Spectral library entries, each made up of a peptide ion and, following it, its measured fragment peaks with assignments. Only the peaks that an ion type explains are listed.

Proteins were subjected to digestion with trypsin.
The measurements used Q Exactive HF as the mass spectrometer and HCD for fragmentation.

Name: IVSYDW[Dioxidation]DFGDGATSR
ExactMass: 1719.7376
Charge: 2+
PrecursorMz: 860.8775
mz: [136.076, 175.119, 185.165, 187.109, 213.160, 223.108, 251.103, 262.150, 282.181, 300.192, 334.103, 363.199, 366.130, 434.241, 449.133, 491.258, 606.290, 663.308, 810.376, 925.402, 1126.444, 1143.475, 1258.492, 1421.548, 1491.563, 1508.597]
intensity: [33, 13, 100, 5, 43, 76, 19, 5, 16, 16, 5, 15, 26, 3, 8, 87, 12, 53, 72, 35, 19, 31, 56, 26, 3, 87]
annotation: ["immonium Y", "y1", "a2", "int. VS", "b2", "int. SY-CO", "int. SY", "y2", "b3-H2O", "b3", "int. DW[Dioxidation]", "y3", "int. SYD", "y4", "int. DW[Dioxidation]D", "y5", "y6", "y7", "y8", "y9", "y10-NH3", "y10", "y11", "y12", "y13-NH3", "y13"]
Certainty: 90%

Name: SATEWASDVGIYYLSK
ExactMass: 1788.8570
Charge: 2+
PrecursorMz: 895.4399
mz: [129.102, 130.087, 131.082, 136.076, 147.113, 159.077, 159.092, 187.109, 213.088, 215.103, 216.135, 231.098, 234.146, 242.114, 249.162, 258.125, 260.125, 277.155, 327.134, 334.177, 347.230, 371.155, 389.170, 417.177, 497.242, 510.293, 547.252, 557.240, 575.251, 628.272, 646.287, 673.358, 843.459, 942.533, 1057.559, 1144.593, 1215.628, 1401.702]
intensity: [77, 9, 33, 44, 29, 40, 77, 27, 27, 9, 10, 55, 52, 100, 24, 10, 42, 23, 20, 9, 40, 81, 32, 13, 22, 58, 21, 11, 10, 12, 10, 84, 70, 45, 26, 97, 84, 33]
annotation: ["y1-H2O", "y1-NH3", "a2", "immonium Y", "y1", "b2", "immonium W", "int. DV-CO", "int. TE-H2O", "int. DV", "y2-H2O", "int. TE", "y2", "b3-H2O", "int. IY-CO", "int. WA", "b3", "int. IY", "int. YY", "int. GIY", "y3", "b4-H2O", "b4", "int. TEW", "int. GIYY", "y4", "a5", "b5-H2O", "b5", "b6-H2O", "b6", "y5", "y7", "y8", "y9", "y10", "y11", "y12"]
Certainty: 99%

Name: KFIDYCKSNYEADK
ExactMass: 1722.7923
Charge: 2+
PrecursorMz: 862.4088
mz: [129.103, 136.077, 147.114, 262.141, 276.169, 333.178, 504.283, 826.356, 954.450, 1057.479, 1220.525, 1335.552]
intensity: [100, 9, 15, 36, 12, 19, 12, 18, 12, 14, 33, 19]
annotation: ["y1-H2O", "immonium Y", "y1", "y2", "b2", "y3", "b4", "y7", "y8", "y9", "y10", "y11"]
Certainty: 99%

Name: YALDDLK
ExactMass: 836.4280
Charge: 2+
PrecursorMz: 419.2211
mz: [84.081, 86.097, 101.108, 129.103, 130.087, 136.076, 147.113, 157.134, 185.129, 201.124, 207.113, 229.119, 231.062, 235.108, 242.187, 260.197, 344.146, 375.225, 415.182, 490.253, 603.339, 674.372]
intensity: [5, 16, 1, 10, 5, 100, 14, 4, 4, 2, 30, 2, 2, 9, 3, 18, 15, 5, 7, 5, 7, 6]
annotation: ["immonium K-NH3", "immonium L/I", "immonium K", "y1-H2O", "y1-NH3", "immonium Y", "y1", "int. AL-CO", "int. AL", "int. LD-CO", "a2", "int. LD", "int. DD", "b2", "y2-H2O", "y2", "int. LDD", "y3", "int. ALDD", "y4", "y5", "y6"]
Certainty: 99%